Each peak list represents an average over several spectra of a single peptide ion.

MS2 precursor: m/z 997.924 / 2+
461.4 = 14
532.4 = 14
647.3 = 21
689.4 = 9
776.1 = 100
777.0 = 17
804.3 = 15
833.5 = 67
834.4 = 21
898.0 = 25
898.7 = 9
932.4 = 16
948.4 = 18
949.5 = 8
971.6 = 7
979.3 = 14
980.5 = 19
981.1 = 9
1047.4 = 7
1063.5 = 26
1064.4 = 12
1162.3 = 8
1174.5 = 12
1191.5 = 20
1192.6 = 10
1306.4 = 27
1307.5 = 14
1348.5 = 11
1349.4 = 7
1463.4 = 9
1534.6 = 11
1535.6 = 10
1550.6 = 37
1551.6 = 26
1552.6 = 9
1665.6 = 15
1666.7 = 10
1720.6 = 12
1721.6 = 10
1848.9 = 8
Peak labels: {"461.4": "y3", "532.4": "y4 or y8++", "647.3": "y5", "689.4": "b6", "776.1": "y12++", "804.3": "b7", "833.5": "y6 or y13++", "898.0": "y14++", "932.4": "b8", "948.4": "y7", "949.5": "y7 13C", "1047.4": "b9", "1063.5": "y8", "1064.4": "y8 13C", "1162.3": "b10", "1174.5": "y9-NH3", "1191.5": "y9", "1192.6": "y9 13C", "1306.4": "y10", "1307.5": "y10 13C", "1348.5": "b11", "1349.4": "b11 13C", "1463.4": "b12", "1534.6": "b13", "1535.6": "b13 13C", "1550.6": "y12", "1551.6": "y12 13C", "1665.6": "y13", "1666.7": "y13 13C", "1720.6": "b14", "1721.6": "b14 13C"}
Likeliest peptide: SIEDPFDQDDWDAWQK (confidence 99%)
Modifications: none
Calculated mass: 1993.8330 Da
Intensity explained: 84%
Order not shown by the fragments: S1-I2, P5-F6, Q15-K16

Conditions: Origin (species): Rattus norvegicus. The spectra were recorded with CID fragmentation. The fragment scans are low resolution (about ±0.5 m/z).